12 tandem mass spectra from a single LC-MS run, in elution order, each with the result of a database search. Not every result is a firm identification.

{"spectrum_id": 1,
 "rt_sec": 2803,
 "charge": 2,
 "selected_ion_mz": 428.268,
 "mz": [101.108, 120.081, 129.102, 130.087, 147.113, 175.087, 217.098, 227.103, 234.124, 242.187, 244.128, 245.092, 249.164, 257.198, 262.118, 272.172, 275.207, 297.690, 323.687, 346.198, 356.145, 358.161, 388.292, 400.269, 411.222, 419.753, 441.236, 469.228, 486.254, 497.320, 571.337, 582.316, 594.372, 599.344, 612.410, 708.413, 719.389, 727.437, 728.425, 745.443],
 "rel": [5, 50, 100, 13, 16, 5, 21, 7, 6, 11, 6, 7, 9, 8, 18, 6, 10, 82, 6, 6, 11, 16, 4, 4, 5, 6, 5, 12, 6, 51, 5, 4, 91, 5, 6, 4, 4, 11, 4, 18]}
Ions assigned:
y1 +K	147.113
y2 +D(-h2o)	244.128
y4 +LE	486.254
y6 +IK	727.437
b2 +KI	242.187
b5 +KLE	612.410
y1-H2O	129.102
y1-NH3	130.087
y2-NH3	227.103
y3-NH3	356.145
y4-NH3	469.228
a1	101.108
precursor-NH3 2+	419.753
Putative peptide: KIKLED(-h2o)K
Certainty: probable, 90%
Chemical formula: C39H70N10O11
Share of listed intensity explained: 31%
Bonds covered: 5 of 6
Stretches of unproven order: L4-E5

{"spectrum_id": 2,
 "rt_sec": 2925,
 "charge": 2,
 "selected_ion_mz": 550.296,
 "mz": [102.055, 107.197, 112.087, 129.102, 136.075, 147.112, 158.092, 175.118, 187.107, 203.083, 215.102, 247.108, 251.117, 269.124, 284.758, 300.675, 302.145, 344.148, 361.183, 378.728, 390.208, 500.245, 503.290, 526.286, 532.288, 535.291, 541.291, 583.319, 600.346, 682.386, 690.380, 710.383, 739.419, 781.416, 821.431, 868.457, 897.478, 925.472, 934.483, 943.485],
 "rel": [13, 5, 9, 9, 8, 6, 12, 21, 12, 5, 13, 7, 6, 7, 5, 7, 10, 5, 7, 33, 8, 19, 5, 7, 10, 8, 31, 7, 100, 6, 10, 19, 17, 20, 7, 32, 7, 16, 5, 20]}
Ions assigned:
y1 +R	175.118
y4 +ASG	390.208
y5 +I	503.290
y6 +P	600.346
y6 2+	300.675
y7 2+ +R	378.728
b2 +(fo)-SV	215.102
b3 +E	344.148
b4 +R	500.245
b6 +PI	710.383
b7 +A	781.416
b8 +S	868.457
b9 +G	925.472
y1-NH3	158.092
y3-NH3	302.145
y6-NH3	583.319
y7-NH3	739.419
a2	187.107
a6	682.386
a9	897.478
precursor-H2O 2+	541.291
E immonium	102.055
R-NH3 immonium	112.087
Putative peptide: (fo)-SVERPIASGR
Certainty: favoured, 80%
Lower-ranked matches: S(fo)VERPIASGR (outside chance, 5%)
Too few site-determining ions to place the modification firmly.

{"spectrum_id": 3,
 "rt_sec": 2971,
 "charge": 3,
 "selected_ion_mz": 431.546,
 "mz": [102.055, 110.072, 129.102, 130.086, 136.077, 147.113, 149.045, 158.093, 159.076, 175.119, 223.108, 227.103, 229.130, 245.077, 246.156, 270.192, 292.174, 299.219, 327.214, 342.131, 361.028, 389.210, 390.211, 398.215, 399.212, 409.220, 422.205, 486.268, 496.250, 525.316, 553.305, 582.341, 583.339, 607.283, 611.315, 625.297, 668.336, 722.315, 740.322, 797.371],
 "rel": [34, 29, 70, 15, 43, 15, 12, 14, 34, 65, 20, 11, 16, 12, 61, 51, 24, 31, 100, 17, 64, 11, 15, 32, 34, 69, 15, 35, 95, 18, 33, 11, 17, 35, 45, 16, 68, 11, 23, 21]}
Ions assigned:
y1 +R	175.119
y2 +A	246.156
y3 +Y	409.220
y4 +S	496.250
y5 +E	625.297
y6 +D	740.322
b2 +(cam)-RL	327.214
b4 +PE	553.305
b5 +D	668.336
y1-NH3	158.093
y2-NH3	229.130
y5-H2O	607.283
y6-H2O	722.315
a2	299.219
a4	525.316
int. PE	227.103
int. ED	245.077
int. PED	342.131
E immonium	102.055
Y immonium	136.077
Putative peptide: (cam)-RLPEDESYAR
Certainty: favoured, 65%
Lower-ranked matches: RLPE(cam)DESYAR (outside chance, 10%)
Too few site-determining ions to place the modification firmly.

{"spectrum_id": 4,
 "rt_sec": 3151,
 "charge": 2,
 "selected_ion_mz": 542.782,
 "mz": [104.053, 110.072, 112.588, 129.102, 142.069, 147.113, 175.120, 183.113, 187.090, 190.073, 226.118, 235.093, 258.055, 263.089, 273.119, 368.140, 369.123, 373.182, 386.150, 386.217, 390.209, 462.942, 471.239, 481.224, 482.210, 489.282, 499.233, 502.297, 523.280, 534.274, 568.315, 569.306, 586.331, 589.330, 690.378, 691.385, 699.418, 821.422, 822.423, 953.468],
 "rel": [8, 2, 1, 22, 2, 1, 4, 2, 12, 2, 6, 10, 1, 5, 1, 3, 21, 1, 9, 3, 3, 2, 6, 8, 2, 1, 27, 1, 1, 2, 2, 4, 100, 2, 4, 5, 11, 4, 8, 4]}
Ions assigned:
y1 +R	175.120
y3 +SQ	390.209
y4 +V	489.282
y5 +P	586.331
y6 +I	699.418
b2 +C(cam)N(-nh3)	258.055
b3 +K	386.150
b4 +I	499.233
y3-NH3	373.182
y5-H2O	568.315
y5-NH3	569.306
b3-H2O	368.140
b3-NH3	369.123
b4-H2O	481.224
b4-NH3	482.210
a4	471.239
precursor-NH3 2+	534.274
int. N(-nh3)K	226.118
Putative peptide: C(cam)N(-nh3)KIPVSQR
Certainty: favoured, 75%

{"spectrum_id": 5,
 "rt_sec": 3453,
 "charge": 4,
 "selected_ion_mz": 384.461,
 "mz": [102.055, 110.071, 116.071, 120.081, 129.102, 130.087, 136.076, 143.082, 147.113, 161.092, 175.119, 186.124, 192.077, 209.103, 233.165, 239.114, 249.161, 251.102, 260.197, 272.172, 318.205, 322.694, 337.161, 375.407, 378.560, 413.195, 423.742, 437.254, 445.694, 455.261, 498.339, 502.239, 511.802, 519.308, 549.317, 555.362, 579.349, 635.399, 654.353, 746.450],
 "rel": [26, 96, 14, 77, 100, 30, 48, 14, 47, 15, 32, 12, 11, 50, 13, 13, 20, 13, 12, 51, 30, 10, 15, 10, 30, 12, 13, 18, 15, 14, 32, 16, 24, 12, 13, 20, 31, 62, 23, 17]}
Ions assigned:
y1 +R	175.119
y2 +P	272.172
y4 +LL	498.339
y5 +H	635.399
y5 2+	318.205
y7 2+ +TH	437.254
y9 2+ +E(-h2o)L	549.317
b2 +AH	209.103
b3 +Q	337.161
H immonium	110.071
Putative peptide: AHQTE(-h2o)LTHHLLPR
Certainty: favoured, 65%
Lower-ranked matches: AHQT(-h2o)ELTHHLLPR (outside chance, 10%); AHQTELT(-h2o)HHLLPR (outside chance, 10%)
Too few site-determining ions to place the modification firmly.

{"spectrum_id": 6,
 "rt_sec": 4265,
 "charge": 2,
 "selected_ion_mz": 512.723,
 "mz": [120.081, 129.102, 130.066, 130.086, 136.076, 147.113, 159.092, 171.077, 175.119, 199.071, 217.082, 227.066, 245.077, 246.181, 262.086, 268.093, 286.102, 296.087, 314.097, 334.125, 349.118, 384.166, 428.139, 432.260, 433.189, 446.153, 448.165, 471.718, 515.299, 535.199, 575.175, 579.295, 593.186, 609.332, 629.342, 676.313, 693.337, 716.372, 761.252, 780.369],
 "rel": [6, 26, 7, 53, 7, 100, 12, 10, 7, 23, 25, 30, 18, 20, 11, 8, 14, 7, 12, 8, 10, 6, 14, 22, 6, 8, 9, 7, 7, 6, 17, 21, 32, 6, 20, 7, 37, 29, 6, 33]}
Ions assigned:
y1 +K	147.113
y2 +V	246.181
y3 +W	432.260
y4 +M(ox)	579.295
y5 +N	693.337
y6 +S	780.369
b2 +(fo)-DT	245.077
b4 +SN	446.153
b5 +M(ox)	593.186
y1-H2O	129.102
y1-NH3	130.086
y4-CH4SO	515.299
y5-CH4SO	629.342
y5-NH3	676.313
y6-CH4SO	716.372
b2-H2O	227.066
b3-H2O	314.097
b4-H2O	428.139
b5-H2O	575.175
b6-H2O	761.252
a2	217.082
int. NM(ox)	262.086
int. M(ox)W	334.125
int. SNM(ox)	349.118
int. M(ox)WV	433.189
int. NM(ox)W	448.165
int. SNM(ox)W	535.199
W immonium	159.092
Putative peptide: (fo)-DTSNM(ox)WVK
Certainty: probable, 90%
Chemical formula: C43H65N11O16S
Share of listed intensity explained: 85%
Bonds covered: 6 of 7
Stretches of unproven order: D1-T2

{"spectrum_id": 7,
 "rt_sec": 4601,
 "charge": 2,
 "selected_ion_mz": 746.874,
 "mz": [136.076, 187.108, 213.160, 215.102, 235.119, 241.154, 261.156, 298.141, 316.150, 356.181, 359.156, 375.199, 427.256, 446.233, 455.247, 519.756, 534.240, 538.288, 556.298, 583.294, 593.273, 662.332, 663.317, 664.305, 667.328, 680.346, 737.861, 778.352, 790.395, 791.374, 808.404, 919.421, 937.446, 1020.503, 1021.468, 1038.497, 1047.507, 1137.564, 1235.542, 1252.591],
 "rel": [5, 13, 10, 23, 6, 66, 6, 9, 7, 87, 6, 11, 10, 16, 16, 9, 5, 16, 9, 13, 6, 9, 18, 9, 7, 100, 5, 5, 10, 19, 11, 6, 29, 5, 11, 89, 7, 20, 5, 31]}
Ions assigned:
y2 +NK	261.156
y3 +N	375.199
y4 +A	446.233
y5 +H	583.294
y6 +P	680.346
y7 +Q	808.404
y8 +E	937.446
y9 +T	1038.497
y9 2+	519.756
y10 +V	1137.564
y11 +D	1252.591
b2 +(fo)-LV	241.154
b3 +D	356.181
b4 +V	455.247
b5 +T	556.298
b9	1047.507
y6-NH3	663.317
y7-NH3	791.374
y9-NH3	1021.468
b5-H2O	538.288
b6-H2O	667.328
a2	213.160
a4	427.256
precursor-H2O 2+	737.861
int. VD-CO	187.108
int. VD	215.102
int. PH	235.119
int. DVT-H2O	298.141
int. DVT	316.150
int. TEQ	359.156
int. PHANN	534.240
Putative peptide: (fo)-LVDVTEQPHANNK
Certainty: probable, 90%
Chemical formula: C63H101N19O23
Share of listed intensity explained: 92%
Bonds covered: 10 of 12
Stretches of unproven order: L1-V2, N12-K13

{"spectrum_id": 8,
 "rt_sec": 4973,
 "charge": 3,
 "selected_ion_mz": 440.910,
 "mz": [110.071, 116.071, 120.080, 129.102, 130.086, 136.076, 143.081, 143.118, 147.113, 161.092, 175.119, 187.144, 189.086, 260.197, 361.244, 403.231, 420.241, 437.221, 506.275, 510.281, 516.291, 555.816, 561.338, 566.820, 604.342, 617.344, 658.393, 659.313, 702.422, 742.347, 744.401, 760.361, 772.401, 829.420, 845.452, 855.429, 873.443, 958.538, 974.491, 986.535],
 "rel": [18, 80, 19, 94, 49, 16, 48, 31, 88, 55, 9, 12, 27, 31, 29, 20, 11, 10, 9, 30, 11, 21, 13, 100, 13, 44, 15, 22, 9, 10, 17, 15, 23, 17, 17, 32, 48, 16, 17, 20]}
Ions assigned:
y1 +K	147.113
y2 +L	260.197
y3 +T	361.244
y8 2+	510.281
y9 2+ +L	566.820
y10 2+ +T	617.344
b2 +ST	189.086
y1-H2O	129.102
y1-NH3	130.086
a2	161.092
Y immonium	136.076
Putative peptide: STLD(-h2o)REYITLK
Certainty: uncertain, 60%
Lower-ranked matches: STLDRE(-h2o)YITLK (outside chance, 25%)
Too few site-determining ions to place the modification firmly.

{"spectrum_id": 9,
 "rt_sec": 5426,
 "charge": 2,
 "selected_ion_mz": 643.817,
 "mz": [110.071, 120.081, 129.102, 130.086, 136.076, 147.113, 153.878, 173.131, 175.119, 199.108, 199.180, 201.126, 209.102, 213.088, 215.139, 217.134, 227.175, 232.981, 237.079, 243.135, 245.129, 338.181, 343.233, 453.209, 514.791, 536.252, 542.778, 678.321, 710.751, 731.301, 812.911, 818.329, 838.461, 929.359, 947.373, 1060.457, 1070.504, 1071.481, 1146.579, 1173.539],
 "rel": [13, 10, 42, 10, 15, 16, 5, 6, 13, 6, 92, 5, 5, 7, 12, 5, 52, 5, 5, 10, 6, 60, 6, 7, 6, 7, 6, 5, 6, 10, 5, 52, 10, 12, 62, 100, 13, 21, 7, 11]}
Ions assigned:
y1 +R	175.119
y2 +Y	338.181
y3 +D	453.209
y5 +YD	731.301
y6 +S	818.329
y7 +E	947.373
y8 +I	1060.457
y9 +I	1173.539
b2 +II	227.175
y7-H2O	929.359
a2	199.180
int. IE-CO	215.139
int. IE	243.135
Y immonium	136.076
Putative peptide: IIIESYDDYR
Certainty: secure, 99%
Chemical formula: C58H87N13O20
Share of listed intensity explained: 68%
Bonds covered: 8 of 9
Stretches of unproven order: Y6-D7

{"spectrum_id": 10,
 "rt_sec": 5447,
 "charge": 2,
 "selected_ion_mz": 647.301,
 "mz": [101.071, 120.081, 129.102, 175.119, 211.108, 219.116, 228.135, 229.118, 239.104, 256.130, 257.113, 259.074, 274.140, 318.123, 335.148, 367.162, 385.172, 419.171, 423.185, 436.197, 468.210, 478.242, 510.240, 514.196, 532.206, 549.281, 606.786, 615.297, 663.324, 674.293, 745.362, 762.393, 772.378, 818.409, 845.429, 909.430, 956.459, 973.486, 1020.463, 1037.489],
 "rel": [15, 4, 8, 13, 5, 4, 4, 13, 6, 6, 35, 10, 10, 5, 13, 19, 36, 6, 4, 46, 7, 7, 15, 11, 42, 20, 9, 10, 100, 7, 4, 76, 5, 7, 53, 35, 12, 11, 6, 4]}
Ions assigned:
y1 +R	175.119
y2 +C(cam)	335.148
y3 +T	436.197
y4 +I	549.281
y5 +N	663.324
y6 +V	762.393
y7 +M(ox)	909.430
y8 +Q	1037.489
b2 +(fo)-DL	257.113
b3 +Q	385.172
b4 +M(ox)	532.206
y2-NH3	318.123
y3-NH3	419.171
y6-NH3	745.362
y7-CH4SO	845.429
y8-CH4SO	973.486
y8-NH3	1020.463
y8-H2O 2+	510.240
b2-H2O	239.104
b3-H2O	367.162
b4-CH4SO	468.210
b4-H2O	514.196
a2	229.118
precursor-CH4SO 2+	615.297
int. NI	228.135
Q immonium	101.071
Putative peptide: (fo)-DLQM(ox)VNITC(cam)R
Certainty: probable, 85%
Chemical formula: C51H88N16O19S2
Share of listed intensity explained: 86%
Bonds covered: 8 of 9
Stretches of unproven order: D1-L2

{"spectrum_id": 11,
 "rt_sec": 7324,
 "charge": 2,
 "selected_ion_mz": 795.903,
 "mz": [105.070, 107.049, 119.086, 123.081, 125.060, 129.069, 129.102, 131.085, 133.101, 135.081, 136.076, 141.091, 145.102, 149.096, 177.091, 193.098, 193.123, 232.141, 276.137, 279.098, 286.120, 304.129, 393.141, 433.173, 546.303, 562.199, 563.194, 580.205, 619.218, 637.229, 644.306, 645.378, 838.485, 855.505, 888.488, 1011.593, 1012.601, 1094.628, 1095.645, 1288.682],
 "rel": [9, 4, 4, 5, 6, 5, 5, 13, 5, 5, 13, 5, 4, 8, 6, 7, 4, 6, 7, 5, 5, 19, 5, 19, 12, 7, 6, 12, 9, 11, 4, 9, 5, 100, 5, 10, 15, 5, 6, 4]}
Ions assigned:
y2 +GR	232.141
y5 +SNI	546.303
y8 +PIV	855.505
y10 +GV	1011.593
b2 +(fo)-FQ	304.129
b3 +E	433.173
b4 +M(ox)	580.205
b5 +G	637.229
y8-NH3	838.485
y11-CH4SO	1094.628
b2-H2O	286.120
b4-H2O	562.199
b5-H2O	619.218
a2	276.137
Putative peptide: (fo)-FQEM(ox)GVPIVSNIGR
Certainty: probable, 85%
Chemical formula: C69H111N19O22S
Share of listed intensity explained: 57%
Bonds covered: 7 of 13
Stretches of unproven order: F1-Q2, P7-V9, S10-I12, G13-R14

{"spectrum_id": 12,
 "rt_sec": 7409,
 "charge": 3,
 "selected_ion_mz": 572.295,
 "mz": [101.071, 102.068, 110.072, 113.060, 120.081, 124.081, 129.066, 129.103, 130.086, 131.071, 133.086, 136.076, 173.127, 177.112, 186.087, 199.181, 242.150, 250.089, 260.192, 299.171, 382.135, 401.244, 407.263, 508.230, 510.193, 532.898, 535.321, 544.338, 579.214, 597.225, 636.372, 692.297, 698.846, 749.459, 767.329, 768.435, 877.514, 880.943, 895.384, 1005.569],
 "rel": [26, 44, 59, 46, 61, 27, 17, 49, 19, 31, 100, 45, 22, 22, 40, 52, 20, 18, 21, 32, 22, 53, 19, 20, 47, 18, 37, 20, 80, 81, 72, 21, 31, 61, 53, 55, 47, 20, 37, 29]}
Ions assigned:
y3 +LFK	407.263
y5 +GA	535.321
y6 +T	636.372
y7 +L	749.459
y9 +GA	877.514
y11 +GA	1005.569
b3 +(fo)-HDT	382.135
b5 +AG	510.193
b6 +S	597.225
b8 +IG	767.329
b10 +AG	895.384
y1-H2O	129.103
y1-NH3	130.086
b6-H2O	579.214
b7-H2O	692.297
int. AG-CO	101.071
int. AG	129.066
int. GAG	186.087
int. IGA	242.150
int. IGAG	299.171
H immonium	110.072
F immonium	120.081
Putative peptide: (fo)-HDTAGSIGAGALTGALFK
Certainty: favoured, 80%

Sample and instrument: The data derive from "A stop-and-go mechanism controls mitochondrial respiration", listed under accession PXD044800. Species of origin: Saccharomyces cerevisiae. Mitochondria solubilised in digitonin for blue-native PAGE slices, or in Laemmli buffer for SDS-PAGE sections; in-gel tryptic digestion; nano-LC C18 reversed phase; Orbitrap Exploris 480, positive mode, data-dependent HCD MS/MS, label-free. Recorded for this sample: material: mitochondria. Protease for the digest: trypsin. Note that the instrument was Orbitrap Exploris 480.